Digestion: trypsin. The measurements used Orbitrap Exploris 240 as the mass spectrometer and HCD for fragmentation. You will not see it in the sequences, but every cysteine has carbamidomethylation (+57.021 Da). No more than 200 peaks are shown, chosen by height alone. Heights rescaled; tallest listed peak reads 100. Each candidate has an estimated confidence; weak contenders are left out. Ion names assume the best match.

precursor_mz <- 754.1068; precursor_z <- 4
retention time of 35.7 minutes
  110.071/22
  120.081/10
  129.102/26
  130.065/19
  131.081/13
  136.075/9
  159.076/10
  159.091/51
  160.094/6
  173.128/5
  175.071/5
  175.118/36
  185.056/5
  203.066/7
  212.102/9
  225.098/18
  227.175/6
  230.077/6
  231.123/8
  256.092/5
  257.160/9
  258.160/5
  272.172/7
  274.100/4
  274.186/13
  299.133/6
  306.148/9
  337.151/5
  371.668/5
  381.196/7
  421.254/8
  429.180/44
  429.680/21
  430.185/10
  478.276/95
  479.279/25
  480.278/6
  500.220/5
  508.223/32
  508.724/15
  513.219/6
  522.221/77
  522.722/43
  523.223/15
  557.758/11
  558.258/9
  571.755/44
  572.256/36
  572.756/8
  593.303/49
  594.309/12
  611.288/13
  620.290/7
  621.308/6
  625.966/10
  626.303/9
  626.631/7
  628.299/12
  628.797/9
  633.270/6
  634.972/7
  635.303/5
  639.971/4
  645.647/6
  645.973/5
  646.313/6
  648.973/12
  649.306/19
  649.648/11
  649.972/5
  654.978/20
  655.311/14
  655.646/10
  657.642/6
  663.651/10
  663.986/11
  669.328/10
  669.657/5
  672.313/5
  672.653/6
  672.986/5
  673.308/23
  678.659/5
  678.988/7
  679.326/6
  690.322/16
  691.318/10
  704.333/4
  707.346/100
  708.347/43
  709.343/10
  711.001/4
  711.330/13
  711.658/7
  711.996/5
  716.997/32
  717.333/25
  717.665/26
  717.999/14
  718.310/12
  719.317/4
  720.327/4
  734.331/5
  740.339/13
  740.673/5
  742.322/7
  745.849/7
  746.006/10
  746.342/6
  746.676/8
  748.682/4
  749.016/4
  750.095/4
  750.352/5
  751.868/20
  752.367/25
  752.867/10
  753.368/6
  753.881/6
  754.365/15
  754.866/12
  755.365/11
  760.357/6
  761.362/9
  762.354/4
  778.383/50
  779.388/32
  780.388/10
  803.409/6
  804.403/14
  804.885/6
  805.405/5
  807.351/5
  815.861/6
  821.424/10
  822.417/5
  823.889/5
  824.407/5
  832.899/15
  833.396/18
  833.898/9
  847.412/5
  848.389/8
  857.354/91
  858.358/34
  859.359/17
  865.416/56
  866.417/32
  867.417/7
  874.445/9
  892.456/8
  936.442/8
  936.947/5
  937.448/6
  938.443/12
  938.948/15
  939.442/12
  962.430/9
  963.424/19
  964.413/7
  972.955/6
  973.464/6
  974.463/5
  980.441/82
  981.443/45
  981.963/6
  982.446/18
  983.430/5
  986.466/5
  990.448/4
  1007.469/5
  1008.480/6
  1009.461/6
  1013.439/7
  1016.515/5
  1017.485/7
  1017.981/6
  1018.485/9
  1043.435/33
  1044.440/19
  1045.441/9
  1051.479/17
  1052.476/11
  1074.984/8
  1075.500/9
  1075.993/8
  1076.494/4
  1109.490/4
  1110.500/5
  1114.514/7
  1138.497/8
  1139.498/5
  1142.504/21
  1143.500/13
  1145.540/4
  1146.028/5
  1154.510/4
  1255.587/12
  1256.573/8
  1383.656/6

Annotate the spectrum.
y1 175.12
y2 274.19
y3 421.25
y4 478.28
y5 593.30
y6 707.35
y7 778.38
y8 865.42
y9 980.44
y10 1051.48
y16++ 815.86
b2 225.10
b3 381.20
b5 611.29
b5++ 306.15
b6 742.32
b6++ 371.67
b7 857.35
b7++ 429.18
b8 1043.44
b8++ 522.22
b9 1142.50
b9++ 571.76
b10 1255.59
b10++ 628.30
b14++ 832.90
b16++ 938.44
b16+++ 625.97
b17++ 981.96
b17+++ 654.98
b18++ 1017.49
b18+++ 678.66
b19+++ 717.00
b20+++ 746.01
y2-NH3 257.16
y6-NH3 690.32
y7-NH3 761.36
y8-NH3 848.39
y9-H2O 962.43
y16-NH3++ 807.35
b8-H2O++ 513.22
b12-H2O++ 751.87
b12-NH3++ 752.37
b14-H2O++ 823.89
b17-H2O++ 972.96
b18-H2O++ 1008.48
a9 1114.51
internal SA-CO 131.08
internal SA 159.08
internal DS-CO 175.07
internal DS-H2O 185.06
internal DS 203.07
internal PN 212.10
internal ND 230.08
internal PNS 299.13
imm H 110.07
imm F 120.08
imm W 159.09
imm W M+1 160.09
b7++ M+1 429.68
b7++ M+2 430.19
y4 M+1 479.28
y4 M+2 480.28
b8++ M+1 522.72
b8++ M+2 523.22
b9++ M+1 572.26
b9++ M+2 572.76
y5 M+1 594.31
b16+++ M+1 626.30
b10++ M+1 628.80
b17+++ M+1 655.31
b17+++ M+2 655.65
b18+++ M+1 678.99
b18+++ M+2 679.33
y6 M+1 708.35
b19+++ M+1 717.33
b19+++ M+2 717.67
b19+++ M+3 718.00
b20+++ M+1 746.34
b20+++ M+2 746.68
b12-NH3++ M+1 752.87
b12-NH3++ M+2 753.37
y7 M+1 779.39
y7 M+2 780.39
b14++ M+1 833.40
b14++ M+2 833.90
b7 M+1 858.36
b7 M+2 859.36
y8 M+1 866.42
y8 M+2 867.42
b16++ M+1 938.95
b16++ M+2 939.44
b17-H2O++ M+1 973.46
y9 M+1 981.44
y9 M+2 982.45
b18++ M+1 1017.98
b18++ M+2 1018.49
b8 M+1 1044.44
b8 M+2 1045.44
y10 M+1 1052.48
b9 M+1 1143.50

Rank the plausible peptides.
- SHRTEMDWVLKHSGPNSADSANDGFVR (99%)

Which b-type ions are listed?
b2, b3, b5, b6, b7, b8, b9, b10, b14, b16, b17, b18, b19 and b20.

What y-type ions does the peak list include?
y1, y2, y3, y4, y5, y6, y7, y8, y9, y10 and y16.